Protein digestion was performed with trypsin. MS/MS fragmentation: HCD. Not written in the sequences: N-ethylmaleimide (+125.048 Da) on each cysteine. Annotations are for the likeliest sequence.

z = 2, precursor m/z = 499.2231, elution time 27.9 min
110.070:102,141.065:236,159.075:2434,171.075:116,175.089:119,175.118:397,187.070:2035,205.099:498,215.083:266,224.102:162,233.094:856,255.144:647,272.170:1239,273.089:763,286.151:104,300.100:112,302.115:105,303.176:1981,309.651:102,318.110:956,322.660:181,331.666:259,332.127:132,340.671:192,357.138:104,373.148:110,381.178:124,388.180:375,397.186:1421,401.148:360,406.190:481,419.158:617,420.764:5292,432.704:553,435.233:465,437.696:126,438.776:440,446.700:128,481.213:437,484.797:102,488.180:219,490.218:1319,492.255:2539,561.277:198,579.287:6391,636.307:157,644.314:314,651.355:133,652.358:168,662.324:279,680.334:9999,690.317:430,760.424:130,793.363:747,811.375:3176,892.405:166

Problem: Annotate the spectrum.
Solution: 175.118 = y1 +R, 272.170 = y2 +P, 435.233 = y3 +Y, 492.255 = y4 +G, 579.287 = y5 +S, 680.334 = y6 +T, 340.671 = y6^2, 811.375 = y7 +M, 406.190 = y7^2, 187.070 = b2 +DA, 318.110 = b3 +M, 419.158 = b4 +T, 255.144 = y2-NH3, 561.277 = y5-H2O, 662.324 = y6-H2O, 331.666 = y6-H2O^2, 793.363 = y7-H2O, 397.186 = y7-H2O^2, 432.704 = y8-H2O^2, 300.100 = b3-H2O, 401.148 = b4-H2O, 488.180 = b5-H2O, 159.075 = a2, 490.218 = parent-H2O^2, 205.099 = internal MT-CO, 215.083 = internal MT-H2O, 233.094 = internal MT

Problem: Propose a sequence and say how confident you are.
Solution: DAMTSGYPR, 99%

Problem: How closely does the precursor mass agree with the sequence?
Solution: Error -1.8 ppm vs. calculated m/z 499.2240.